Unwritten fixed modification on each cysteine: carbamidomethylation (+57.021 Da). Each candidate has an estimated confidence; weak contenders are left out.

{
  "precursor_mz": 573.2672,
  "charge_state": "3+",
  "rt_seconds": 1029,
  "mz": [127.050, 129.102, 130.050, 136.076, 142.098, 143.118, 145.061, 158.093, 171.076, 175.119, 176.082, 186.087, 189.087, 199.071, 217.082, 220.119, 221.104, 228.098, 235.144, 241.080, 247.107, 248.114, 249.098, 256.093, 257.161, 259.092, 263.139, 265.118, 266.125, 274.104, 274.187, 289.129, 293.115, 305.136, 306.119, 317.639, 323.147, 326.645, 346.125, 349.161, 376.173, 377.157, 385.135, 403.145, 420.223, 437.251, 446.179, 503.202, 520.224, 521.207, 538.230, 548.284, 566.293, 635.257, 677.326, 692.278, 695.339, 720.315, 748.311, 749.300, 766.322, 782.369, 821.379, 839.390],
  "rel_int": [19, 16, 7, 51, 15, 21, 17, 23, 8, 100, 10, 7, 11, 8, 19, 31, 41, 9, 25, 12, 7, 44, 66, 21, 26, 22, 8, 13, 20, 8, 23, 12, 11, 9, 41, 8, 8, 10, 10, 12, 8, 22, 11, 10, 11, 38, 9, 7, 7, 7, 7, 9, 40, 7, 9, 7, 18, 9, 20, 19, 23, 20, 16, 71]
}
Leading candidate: no reliable match

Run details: For digestion, trypsin was used. Peptide fragmentation: HCD.